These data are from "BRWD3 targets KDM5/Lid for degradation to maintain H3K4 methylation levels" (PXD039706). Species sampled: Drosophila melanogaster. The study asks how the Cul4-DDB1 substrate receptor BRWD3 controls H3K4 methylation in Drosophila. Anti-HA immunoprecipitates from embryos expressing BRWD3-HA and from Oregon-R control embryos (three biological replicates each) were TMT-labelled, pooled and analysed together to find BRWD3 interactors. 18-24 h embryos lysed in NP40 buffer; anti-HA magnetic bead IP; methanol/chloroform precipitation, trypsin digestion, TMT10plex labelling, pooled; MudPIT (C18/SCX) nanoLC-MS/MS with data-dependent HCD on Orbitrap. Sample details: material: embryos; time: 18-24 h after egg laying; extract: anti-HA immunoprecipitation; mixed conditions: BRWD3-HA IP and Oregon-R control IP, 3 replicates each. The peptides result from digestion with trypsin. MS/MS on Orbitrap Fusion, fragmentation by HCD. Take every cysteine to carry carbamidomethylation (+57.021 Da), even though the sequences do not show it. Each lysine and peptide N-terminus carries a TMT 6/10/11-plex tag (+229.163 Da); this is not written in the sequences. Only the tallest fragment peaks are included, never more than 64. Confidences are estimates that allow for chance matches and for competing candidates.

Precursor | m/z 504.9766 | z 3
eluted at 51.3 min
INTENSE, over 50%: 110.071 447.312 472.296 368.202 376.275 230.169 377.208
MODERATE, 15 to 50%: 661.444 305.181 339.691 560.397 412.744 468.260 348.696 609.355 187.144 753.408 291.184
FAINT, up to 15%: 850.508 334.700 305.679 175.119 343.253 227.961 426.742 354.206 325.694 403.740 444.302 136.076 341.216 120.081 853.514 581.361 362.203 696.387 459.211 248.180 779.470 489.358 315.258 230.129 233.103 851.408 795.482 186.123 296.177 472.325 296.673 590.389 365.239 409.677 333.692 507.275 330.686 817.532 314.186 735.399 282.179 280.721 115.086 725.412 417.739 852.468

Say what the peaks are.
376.28 y1 | 447.31 y2 | 560.40 y3 | 661.44 y4 | 817.53 y6 | 343.25 b1 | 472.30 b2 | 609.36 b3 | 305.18 b3++ | 696.39 b4 | 348.70 b4++ | 753.41 b5 | 377.21 b5++ | 426.74 b6++ | 296.18 b3-H2O++ | 339.69 b4-H2O++ | 735.40 b5-H2O | 368.20 b5-H2O++ | 417.74 b6-H2O++ | 468.26 b7-H2O++ | 315.26 a1 | 444.30 a2 | 581.36 a3 | 725.41 a5 | 110.07 immonium H | 230.17 cleaved tag

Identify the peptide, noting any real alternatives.
- LEHSGVTIAK (prob. 99%)